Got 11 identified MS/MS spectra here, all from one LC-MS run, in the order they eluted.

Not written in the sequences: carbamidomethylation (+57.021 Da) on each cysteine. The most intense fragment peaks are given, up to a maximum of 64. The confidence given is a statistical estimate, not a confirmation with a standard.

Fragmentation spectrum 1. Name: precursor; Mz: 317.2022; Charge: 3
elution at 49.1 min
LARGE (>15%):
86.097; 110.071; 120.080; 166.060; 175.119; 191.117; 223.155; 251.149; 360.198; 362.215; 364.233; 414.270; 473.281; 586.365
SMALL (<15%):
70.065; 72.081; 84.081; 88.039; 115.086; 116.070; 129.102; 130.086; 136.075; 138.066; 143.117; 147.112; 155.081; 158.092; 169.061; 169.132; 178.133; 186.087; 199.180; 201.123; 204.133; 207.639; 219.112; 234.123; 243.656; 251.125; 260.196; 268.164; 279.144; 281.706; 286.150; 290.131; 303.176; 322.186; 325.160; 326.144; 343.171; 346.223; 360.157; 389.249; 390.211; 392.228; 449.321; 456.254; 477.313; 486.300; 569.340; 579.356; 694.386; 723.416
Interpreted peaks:
175.119 y1 +R
303.176 y2 +Q
360.198 y3 +G
473.281 y4 +L
586.365 y5 +L
723.416 y6 +H
362.215 y6++
364.233 b3 +LIH
477.313 b4 +L
158.092 y1-NH3
286.150 y2-NH3
343.171 y3-NH3
456.254 y4-NH3
569.340 y5-NH3
346.223 b3-H2O
199.180 a2
449.321 a4
186.087 int GQ
223.155 int IH-CO
251.149 int IH
86.097 L/I immonium
110.071 H immonium
Sequences that fit:
1. LIHLLGQR [secure, 99%]
Calculated monoisotopic mass: 948.5869 Da
Precursor error: -2.2 ppm
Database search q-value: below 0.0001
Species: Mytilus edulis

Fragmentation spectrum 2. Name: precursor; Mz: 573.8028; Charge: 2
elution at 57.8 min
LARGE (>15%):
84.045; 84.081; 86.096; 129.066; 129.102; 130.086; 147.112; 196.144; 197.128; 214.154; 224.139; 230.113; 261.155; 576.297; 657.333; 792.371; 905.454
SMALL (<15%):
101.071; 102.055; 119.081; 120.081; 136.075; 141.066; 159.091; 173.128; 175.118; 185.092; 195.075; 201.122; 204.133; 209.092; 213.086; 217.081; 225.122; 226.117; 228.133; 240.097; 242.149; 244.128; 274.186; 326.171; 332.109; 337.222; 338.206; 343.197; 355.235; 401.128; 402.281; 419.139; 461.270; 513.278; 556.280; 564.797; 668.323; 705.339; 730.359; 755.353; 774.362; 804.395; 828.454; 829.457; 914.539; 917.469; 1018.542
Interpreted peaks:
147.112 y1 +K
261.155 y2 +N
461.270 y4 +SI
576.297 y5 +D
705.339 y6 +E
792.371 y7 +S
905.454 y8 +L
1018.542 y9 +L
242.149 b2 +QL
355.235 b3 +L
129.102 y1-H2O
130.086 y1-NH3
244.128 y2-NH3
774.362 y7-H2O
224.139 b2-H2O
225.122 b2-NH3
337.222 b3-H2O
338.206 b3-NH3
668.323 b6-H2O
755.353 b7-H2O
101.071 a1
214.154 a2
564.797 precursor-H2O++
173.128 int LS-CO
201.122 int LS
217.081 int SE
228.133 int IN
332.109 int SED
419.139 int SEDS
84.045 E-H2O immonium
84.081 K-NH3 immonium
86.096 L/I immonium
102.055 E immonium
Sequences that fit:
1. QLLSEDSINK [secure, 99%]
Calculated monoisotopic mass: 1145.5928 Da
Precursor error: -1.5 ppm
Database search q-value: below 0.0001
Species: Mytilus edulis

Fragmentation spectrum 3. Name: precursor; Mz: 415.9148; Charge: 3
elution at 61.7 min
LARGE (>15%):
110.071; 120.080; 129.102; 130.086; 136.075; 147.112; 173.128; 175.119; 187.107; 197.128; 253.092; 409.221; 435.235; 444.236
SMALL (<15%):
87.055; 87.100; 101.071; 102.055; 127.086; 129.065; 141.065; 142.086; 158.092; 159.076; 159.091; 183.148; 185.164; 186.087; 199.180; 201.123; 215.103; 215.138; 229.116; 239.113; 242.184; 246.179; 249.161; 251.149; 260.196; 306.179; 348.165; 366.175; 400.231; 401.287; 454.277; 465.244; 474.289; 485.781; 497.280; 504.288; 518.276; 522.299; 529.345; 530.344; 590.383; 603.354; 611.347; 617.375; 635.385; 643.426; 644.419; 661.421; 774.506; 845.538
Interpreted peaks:
147.112 y1 +K
246.179 y2 +V
474.289 y4 +DL
611.347 y5 +H
306.179 y5++
239.113 b2 +HT
409.221 b4 +GL
522.299 b5 +L
635.385 b6 +L
444.236 b8++ +HD
129.102 y1-H2O
130.086 y1-NH3
504.288 b5-H2O
617.375 b6-H2O
435.235 b8-H2O++
366.175 int LHD
465.244 int HDLV
110.071 H immonium
Sequences that fit:
1. HTGLLLHDLVK [secure, 99%]
Calculated monoisotopic mass: 1244.7241 Da
Precursor error: -1.2 ppm
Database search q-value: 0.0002
Species: Mytilus edulis

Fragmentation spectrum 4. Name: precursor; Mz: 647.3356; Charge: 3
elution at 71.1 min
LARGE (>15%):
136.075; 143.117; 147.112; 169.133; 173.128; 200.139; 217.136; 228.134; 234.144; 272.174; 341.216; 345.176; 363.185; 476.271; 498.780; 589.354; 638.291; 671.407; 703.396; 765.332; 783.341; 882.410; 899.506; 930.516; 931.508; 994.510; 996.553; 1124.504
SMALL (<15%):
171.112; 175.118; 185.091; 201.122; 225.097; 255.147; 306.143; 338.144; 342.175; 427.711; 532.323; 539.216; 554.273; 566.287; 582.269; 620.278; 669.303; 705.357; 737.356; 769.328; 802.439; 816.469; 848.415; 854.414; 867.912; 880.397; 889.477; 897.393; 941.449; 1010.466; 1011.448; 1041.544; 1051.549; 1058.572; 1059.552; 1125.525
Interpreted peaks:
147.112 y1 +K
234.144 y2 +S
363.185 y3 +E
476.271 y4 +I
589.354 y5 +L
703.396 y6 +N
816.469 y7 +L
930.516 y8 +N
1058.572 y9 +Q
582.269 b5
669.303 b6 +S
783.341 b7 +N
882.410 b8 +V
1010.466 b9 +Q
1124.504 b10 +N
345.176 y3-H2O
1041.544 y9-NH3
765.332 b7-H2O
217.136 a2
554.273 a5
854.414 a8
338.144 int EAH
341.216 int LNL
342.175 int NVQ
Sequences that fit:
1. IMEAHSNVQNLNLIESK [secure, 99%]
Calculated monoisotopic mass: 1938.9833 Da
Precursor error: +0.9 ppm
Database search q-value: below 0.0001
Species: Mytilus edulis

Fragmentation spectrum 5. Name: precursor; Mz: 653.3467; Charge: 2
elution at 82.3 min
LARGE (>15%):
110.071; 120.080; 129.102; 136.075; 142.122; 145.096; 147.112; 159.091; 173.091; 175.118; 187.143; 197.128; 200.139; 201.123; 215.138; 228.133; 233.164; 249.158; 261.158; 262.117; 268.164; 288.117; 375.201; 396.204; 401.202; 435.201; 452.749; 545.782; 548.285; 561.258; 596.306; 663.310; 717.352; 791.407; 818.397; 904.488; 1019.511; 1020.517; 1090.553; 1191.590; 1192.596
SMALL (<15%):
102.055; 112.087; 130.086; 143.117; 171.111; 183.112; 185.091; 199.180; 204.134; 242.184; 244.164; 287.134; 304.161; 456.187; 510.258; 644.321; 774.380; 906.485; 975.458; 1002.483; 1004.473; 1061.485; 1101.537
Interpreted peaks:
147.112 y1 +K
204.134 y2 +G
561.258 y6
717.352 y8 +GV
818.397 y9 +T
1192.596 y12 +FNI
261.158 b2 +IF
375.201 b3 +N
129.102 y1-H2O
130.086 y1-NH3
233.164 a2
120.080 F immonium
Sequences that fit:
1. IFNITGVGNADGK [probable, 95%]
Calculated monoisotopic mass: 1304.6725 Da
Precursor error: +4.9 ppm
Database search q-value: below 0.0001
Species: Mytilus edulis
Probably co-isolated: ITADLKDIMER/2 at m/z 652.85, with y1 175.118, b2 215.138, y2 304.161, b4 401.202, y3 435.201, y4 548.285, y5 663.310, y6 791.407, y7 904.488, y8 1019.511, y9 1090.553

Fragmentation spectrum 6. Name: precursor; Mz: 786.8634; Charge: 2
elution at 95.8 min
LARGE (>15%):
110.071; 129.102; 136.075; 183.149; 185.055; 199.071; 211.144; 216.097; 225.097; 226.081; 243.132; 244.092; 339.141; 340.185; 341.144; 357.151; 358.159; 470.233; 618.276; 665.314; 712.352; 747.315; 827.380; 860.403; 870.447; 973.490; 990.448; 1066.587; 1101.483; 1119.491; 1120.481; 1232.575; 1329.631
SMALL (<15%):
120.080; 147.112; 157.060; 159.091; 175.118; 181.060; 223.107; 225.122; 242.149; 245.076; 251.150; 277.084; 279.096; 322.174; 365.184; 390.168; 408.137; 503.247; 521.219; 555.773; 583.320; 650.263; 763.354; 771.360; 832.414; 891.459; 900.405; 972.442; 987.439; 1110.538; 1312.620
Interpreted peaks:
357.151 y3 +HSN
470.233 y4 +I
583.320 y5 +L
712.352 y6 +E
827.380 y7 +D
990.448 y8 +Y
1119.491 y9 +E
1232.575 y10 +L
1329.631 y11 +P
665.314 y11++
244.092 b2 +NE
341.144 b3 +P
339.141 y3-H2O
972.442 y8-H2O
1101.483 y9-H2O
226.081 b2-H2O
216.097 a2
183.149 int PL-CO
211.144 int PL
225.097 int HS
225.122 int LE-H2O
243.132 int LE
245.076 int DE
251.150 int IH
279.096 int YD
322.174 int EPL-H2O
340.185 int EPL
358.159 int DEL
408.137 int EYD
503.247 int PLEY
521.219 int LEYD
618.276 int PLEYD
747.315 int PLEYDE
110.071 H immonium
136.075 Y immonium
Sequences that fit:
1. NEPLEYDELIHSN [secure, 99%]
Calculated monoisotopic mass: 1571.7104 Da
Precursor error: +1.2 ppm
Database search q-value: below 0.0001
Species: Mytilus edulis

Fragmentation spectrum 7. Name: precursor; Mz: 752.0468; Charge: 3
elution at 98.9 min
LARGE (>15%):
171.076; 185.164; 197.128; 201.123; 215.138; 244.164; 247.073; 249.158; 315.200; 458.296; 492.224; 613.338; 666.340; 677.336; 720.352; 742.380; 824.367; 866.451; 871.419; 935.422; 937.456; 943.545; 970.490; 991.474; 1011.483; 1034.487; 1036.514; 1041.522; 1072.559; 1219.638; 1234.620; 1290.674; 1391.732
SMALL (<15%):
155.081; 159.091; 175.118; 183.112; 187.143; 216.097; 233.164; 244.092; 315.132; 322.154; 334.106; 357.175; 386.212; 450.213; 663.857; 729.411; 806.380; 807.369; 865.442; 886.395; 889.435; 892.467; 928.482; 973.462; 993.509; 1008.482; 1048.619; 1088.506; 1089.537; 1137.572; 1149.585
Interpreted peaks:
175.118 y1 +R
322.154 y2 +M(+15.99)
450.213 y3 +Q
677.336 y5 +NI
806.380 y6 +E
935.422 y7 +E
1034.487 y8 +V
865.442 b7
1036.514 b9 +GN
1149.585 b10 +I
386.212 y3-CH4SO
613.338 y5-CH4SO
742.380 y6-CH4SO
871.419 y7-CH4SO
970.490 y8-CH4SO
1041.522 y9-CH4SO
1088.506 y9-NH3
185.164 a2
357.175 int ENI
159.091 W immonium
Sequences that fit:
1. VIELSHWGNIAVEENIQM(+15.99)R [secure, 99%]
Calculated monoisotopic mass: 2253.1212 Da
Precursor error: -1.2 ppm
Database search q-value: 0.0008

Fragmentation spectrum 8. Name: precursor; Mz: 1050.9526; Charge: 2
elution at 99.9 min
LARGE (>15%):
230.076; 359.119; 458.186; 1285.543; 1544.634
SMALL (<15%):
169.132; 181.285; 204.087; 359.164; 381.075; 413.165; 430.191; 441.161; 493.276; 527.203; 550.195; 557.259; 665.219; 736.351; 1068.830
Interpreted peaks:
493.276 y4
736.351 y6 +DQ
1285.543 y10
1544.634 y12 +CV
230.076 b2 +DN
359.119 b3 +E
458.186 b4 +V
557.259 b5 +V
441.161 b4-NH3
430.191 a4
550.195 int PCYE
665.219 int PCYED
Sequences that fit:
1. DNEVVCVPCYEDQFAQK [probable, 90%]
Calculated monoisotopic mass: 2099.8928 Da
Precursor error: -1.0 ppm
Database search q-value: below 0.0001
Species: Mytilus edulis

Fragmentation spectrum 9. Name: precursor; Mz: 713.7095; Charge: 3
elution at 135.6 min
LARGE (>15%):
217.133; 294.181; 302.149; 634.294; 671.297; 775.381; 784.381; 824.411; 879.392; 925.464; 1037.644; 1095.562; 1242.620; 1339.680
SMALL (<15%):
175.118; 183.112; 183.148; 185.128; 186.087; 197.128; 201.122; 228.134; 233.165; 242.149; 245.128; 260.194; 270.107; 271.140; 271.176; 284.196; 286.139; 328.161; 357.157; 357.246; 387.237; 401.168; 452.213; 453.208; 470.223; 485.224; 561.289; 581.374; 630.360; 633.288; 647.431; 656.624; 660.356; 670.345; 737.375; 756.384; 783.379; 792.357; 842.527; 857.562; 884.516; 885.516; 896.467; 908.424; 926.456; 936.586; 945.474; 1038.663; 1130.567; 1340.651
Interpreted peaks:
260.194 y2 +IK
561.289 y5 +GED
660.356 y6 +V
775.381 y7 +D
1130.567 y11
228.134 b3 +VGA
783.379 b8
896.467 b9 +L
Sequences that fit:
1. VGAAPMQQLINAGIDVGEDIK [probable, 90%]
Calculated monoisotopic mass: 2138.1042 Da
Precursor error: +1.2 ppm
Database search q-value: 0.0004

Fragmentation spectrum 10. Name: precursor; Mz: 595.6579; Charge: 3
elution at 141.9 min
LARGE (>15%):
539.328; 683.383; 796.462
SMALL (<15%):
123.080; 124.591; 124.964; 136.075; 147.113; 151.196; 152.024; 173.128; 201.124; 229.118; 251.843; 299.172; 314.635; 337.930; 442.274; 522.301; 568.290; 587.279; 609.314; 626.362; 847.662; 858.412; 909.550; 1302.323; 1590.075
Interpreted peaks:
442.274 y4
539.328 y5 +P
626.362 y6 +S
683.383 y7 +G
796.462 y8 +I
909.550 y9 +L
522.301 y5-NH3
173.128 int SL-CO
201.124 int SL
229.118 int DI
299.172 int LGQ
Sequences that fit:
1. DSLGQDIFLIGSPGPLR [probable, 90%]
Calculated monoisotopic mass: 1783.9468 Da
Precursor error: +2.8 ppm
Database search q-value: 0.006
Species: Mytilus edulis

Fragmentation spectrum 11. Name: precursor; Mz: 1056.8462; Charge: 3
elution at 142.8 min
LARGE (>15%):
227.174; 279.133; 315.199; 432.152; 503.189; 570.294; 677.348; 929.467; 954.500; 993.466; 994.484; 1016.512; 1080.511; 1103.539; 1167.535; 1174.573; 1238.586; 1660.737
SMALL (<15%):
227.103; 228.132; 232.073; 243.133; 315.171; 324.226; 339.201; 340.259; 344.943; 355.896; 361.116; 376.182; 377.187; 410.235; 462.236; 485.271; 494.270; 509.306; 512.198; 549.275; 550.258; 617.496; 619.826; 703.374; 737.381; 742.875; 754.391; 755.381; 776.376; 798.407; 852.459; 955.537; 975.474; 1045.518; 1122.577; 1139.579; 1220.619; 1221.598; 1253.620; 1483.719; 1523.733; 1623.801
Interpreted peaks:
315.199 y3 +PAK
462.236 y4 +M(+15.99)
549.275 y5 +S
993.466 y9
1080.511 y10 +S
1167.535 y11 +S
1238.586 y12 +A
232.073 b2 +CA
361.116 b3 +E
432.152 b4 +A
503.189 b5 +A
954.500 b9
1139.579 b11 +NA
570.294 b11++
619.826 b12++ +V
677.348 b13++ +D
798.407 b15++ +EL
485.271 y5-CH4SO
703.374 y7-CH4SO
929.467 y9-CH4SO
975.474 y9-H2O
1174.573 y12-CH4SO
1220.619 b12-H2O
227.103 int PE
227.174 int LI
228.132 int IN
243.133 int EL
324.226 int PLI
509.306 int PLINA
Sequences that fit:
1. CAEAAKPLINAVDELSTFASSPEFASM(+15.99)PAK [secure, 99%]
Calculated monoisotopic mass: 3167.5155 Da
Precursor error: +0.4 ppm
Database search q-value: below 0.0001
Species: Mytilus edulis

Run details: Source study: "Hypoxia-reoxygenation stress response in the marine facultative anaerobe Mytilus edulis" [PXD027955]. The biological material was derived from Mytilus edulis. Experimental condition: material: digestive gland mitochondria; extract: phosphoprotein enrichment; treatment: normoxic control. Proteolytic enzyme: trypsin. Run on Q Exactive.